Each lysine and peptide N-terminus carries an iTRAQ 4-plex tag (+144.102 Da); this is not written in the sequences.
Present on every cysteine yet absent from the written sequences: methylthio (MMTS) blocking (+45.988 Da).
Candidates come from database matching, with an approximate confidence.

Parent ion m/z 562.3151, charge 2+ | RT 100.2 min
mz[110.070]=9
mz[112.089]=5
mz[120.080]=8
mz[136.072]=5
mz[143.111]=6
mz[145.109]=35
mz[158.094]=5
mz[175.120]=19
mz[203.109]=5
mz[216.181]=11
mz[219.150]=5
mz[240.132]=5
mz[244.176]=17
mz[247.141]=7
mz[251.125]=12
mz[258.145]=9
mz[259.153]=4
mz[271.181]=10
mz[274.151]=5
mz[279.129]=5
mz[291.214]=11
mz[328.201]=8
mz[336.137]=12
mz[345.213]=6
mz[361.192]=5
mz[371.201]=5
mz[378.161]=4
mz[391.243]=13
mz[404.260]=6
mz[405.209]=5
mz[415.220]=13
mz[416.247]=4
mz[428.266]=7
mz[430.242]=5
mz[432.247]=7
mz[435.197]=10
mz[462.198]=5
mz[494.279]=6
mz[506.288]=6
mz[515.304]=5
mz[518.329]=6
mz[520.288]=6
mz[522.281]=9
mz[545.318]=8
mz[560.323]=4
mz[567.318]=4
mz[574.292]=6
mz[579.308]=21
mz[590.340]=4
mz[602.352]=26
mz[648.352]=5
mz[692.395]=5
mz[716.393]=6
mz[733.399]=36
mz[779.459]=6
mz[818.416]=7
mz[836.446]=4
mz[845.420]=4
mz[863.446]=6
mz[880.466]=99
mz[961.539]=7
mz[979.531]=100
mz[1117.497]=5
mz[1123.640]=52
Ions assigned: {"y1": 175.120, "y4": 432.247, "y6": 602.352, "y7": 733.399, "y8": 880.466, "b1": 244.176, "b2": 391.243, "b3": 522.281, "b4": 579.308, "b5": 692.395, "b7": 836.446, "y1-NH3": 158.094, "y2-NH3": 271.181, "y3-NH3": 328.201, "y4-NH3": 415.220, "y8-NH3": 863.446, "b7-H2O": 818.416, "a1": 216.181, "precursor": 1123.640, "internal GIS-H2O": 240.132, "internal GIS": 258.145, "internal FMG": 336.137, "imm(F)": 120.080, "cleaved tag": 145.109}
Candidate: VFMGISGLR (99%)
Mods: only the fixed ones | Calculated monoisotopic mass: 1122.6341 Da | Mass error: -16.4 ppm | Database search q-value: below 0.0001

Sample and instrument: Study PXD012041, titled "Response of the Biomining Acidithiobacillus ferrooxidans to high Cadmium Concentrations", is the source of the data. The sample analysed here came from Acidithiobacillus ferrooxidans ATCC 53993. Cells washed, sonicated; proteins precipitated, reduced (TCEP), alkylated (MMTS), trypsin-digested, iTRAQ 4-plex labelled (114 control, 115 adapted 100 mM CdSO4, 116 75 mM CdSO4 shock), pooled; nanoLC C18 250 min gradient, TripleTOF 5600 IDA. The sample: strain: ATCC 53993; material: cells; itraq mix: control (114), adapted to 100 mM CdSO4 (115), 60 min shock in 75 mM CdSO4 (116). Proteins were digested with trypsin. MS instrument: TripleTOF 5600.